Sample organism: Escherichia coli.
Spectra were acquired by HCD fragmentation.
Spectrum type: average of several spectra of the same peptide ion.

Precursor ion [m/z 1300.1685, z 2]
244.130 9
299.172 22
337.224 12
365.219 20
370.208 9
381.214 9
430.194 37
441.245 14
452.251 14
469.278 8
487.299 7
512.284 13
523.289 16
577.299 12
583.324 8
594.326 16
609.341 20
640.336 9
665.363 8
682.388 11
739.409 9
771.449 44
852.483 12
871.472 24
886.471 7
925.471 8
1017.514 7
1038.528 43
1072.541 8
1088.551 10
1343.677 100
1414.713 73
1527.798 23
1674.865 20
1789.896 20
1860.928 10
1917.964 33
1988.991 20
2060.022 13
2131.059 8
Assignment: QAVVAAAAGADFIAPSAAMDGQVQAIR (confidence 0.99)
Monoisotopic mass: 2598.3224 Da | Share of listed intensity explained: 68% | Backbone bonds with an ion: 16 of 26 | From protein: Delta-aminolevulinic acid dehydratase (hemB, P0ACB2) | Residues: 150-176 | Order not shown by the fragments: Q1-V3, V4-A5, P15-A17, G21-V23, Q24-R27
Labelled peaks:
244.130 9 ?
299.172 22 b3
337.224 12 ?
365.219 20 ?
370.208 9 ?
381.214 9 b4-NH3
430.194 37 ?
441.245 14 ?
452.251 14 b5-NH3
469.278 8 b5
487.299 7 y4
512.284 13 ?
523.289 16 b6-NH3
577.299 12 ?
583.324 8 ?
594.326 16 b7-NH3
609.341 20 ?
640.336 9 ?
665.363 8 b8-NH3
682.388 11 b8
739.409 9 b9
771.449 44 y7
852.483 12 ?
871.472 24 ?
886.471 7 y8
925.471 8 b11
1017.514 7 y9
1038.528 43 ?
1072.541 8 b12
1088.551 10 y10
1343.677 100 y13
1414.713 73 y14
1527.798 23 y15
1674.865 20 y16
1789.896 20 y17
1860.928 10 y18
1917.964 33 y19
1988.991 20 y20
2060.022 13 y21
2131.059 8 y22